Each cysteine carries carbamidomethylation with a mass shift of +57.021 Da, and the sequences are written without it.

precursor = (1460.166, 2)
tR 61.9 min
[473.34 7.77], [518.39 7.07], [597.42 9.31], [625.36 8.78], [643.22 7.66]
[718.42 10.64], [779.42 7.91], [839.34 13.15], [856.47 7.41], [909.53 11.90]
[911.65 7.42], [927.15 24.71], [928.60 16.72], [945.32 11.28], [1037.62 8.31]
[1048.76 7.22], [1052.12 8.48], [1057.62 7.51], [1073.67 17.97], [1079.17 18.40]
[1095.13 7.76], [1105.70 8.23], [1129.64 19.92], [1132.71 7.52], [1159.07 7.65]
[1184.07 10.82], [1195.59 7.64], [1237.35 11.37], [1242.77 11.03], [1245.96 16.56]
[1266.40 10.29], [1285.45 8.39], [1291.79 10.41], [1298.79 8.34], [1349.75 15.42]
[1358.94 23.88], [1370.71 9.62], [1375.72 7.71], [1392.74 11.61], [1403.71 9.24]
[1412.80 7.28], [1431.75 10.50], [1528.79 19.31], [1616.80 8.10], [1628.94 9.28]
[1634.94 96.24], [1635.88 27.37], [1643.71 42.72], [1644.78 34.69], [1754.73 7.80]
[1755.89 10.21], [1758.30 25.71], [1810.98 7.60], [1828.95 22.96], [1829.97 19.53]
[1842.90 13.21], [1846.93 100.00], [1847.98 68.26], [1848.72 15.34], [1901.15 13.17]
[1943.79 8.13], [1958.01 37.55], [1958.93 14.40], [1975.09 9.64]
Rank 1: NWETEITAQPDGGKTENCAVLSGAAN[Deamidated]GK, 80%
Identified fragments:
ion	m/z
y6	518.39
b5-17	643.22
y8	718.42
b7-18	856.47
b8-17	928.60
b8	945.32
y11	1048.76
b19^2	1052.12
b9	1073.67
y25^2	1245.96
b11	1285.45
y13	1291.79
b26^2	1358.94
y14-17	1375.72
y14	1392.74
y17-18	1616.80
b15	1628.94
y17	1634.94
y17 M+1	1635.88
y19-18	1828.95
y19-18 M+1	1829.97
y19	1846.93
y19 M+1	1847.98
y20-17	1958.01
y20-17 M+1	1958.93
y20	1975.09

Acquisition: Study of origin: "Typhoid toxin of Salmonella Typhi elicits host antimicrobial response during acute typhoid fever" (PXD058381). Biological source: Homo sapiens. Plasma immunodepleted of 14 abundant proteins (MARS-14), acetone precipitated, S-Trap trypsin digestion; nanoLC (125 min gradient, C18) on Orbitrap Elite, label-free quantification with MaxQuant. Conditions of this sample: material: blood plasma, immunodepleted of 14 abundant proteins. Cleavage enzyme: trypsin. Acquired on LTQ Orbitrap Elite with CID. Fragment m/z values are accurate only to about 0.5.